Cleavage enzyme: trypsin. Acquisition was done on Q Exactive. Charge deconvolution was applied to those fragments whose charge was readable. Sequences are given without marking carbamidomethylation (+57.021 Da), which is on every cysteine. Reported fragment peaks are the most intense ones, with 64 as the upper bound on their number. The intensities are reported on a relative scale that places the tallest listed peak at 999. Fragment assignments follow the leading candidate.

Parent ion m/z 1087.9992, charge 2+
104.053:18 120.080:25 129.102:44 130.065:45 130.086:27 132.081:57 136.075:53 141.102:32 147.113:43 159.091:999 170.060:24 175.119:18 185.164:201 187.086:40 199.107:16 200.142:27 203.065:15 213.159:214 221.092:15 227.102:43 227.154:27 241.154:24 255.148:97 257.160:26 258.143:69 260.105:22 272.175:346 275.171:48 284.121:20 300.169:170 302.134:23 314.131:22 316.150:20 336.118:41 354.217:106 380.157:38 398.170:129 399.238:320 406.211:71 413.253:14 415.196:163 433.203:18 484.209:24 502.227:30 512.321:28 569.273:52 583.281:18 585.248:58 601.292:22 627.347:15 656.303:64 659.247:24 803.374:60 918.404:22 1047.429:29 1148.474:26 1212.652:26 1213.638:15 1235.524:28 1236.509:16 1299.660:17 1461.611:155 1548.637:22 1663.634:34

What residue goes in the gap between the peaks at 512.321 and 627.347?
Gap 115.026: aspartate (D), residue mass 115.027.

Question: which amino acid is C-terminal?
Lysine (K)

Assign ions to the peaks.
y1 +K = 147.113; y2 +Q = 275.171; y3 +M = 406.211; y4 +Y = 569.273; y5 +S = 656.303; y6 +F = 803.374; y7 +D = 918.404; y10 +STE = 1235.524; y12 +PE = 1461.611; y13 +S = 1548.637; b2 +VI = 213.159; b3 +W = 399.238; b4 +I = 512.321; b5 +D = 627.347; y1-H2O = 129.102; y1-NH3 = 130.086; y2-H2O = 257.160; y2-NH3 = 258.143; a2 = 185.164; internal-PE-CO = 199.107; internal-DS = 203.065; internal-PE = 227.102; internal-MQ = 260.105; internal-IW-CO = 272.175; internal-IW = 300.169; internal-SPE = 314.131; internal-IDS = 316.150; internal-FSY-H2O = 380.157; internal-FSY = 398.170; internal-IWI = 413.253; internal-WID = 415.196; internal-WIDS = 502.227; internal-PESTED = 659.247; imm. M = 104.053; imm. F = 120.080; imm. Y = 136.075; imm. W = 159.091

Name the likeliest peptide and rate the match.
VIWIDSPESTEDFSYMQK (confidence 99%)

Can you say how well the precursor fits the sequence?
-1.8 ppm, based on a calculated m/z of 1088.0012.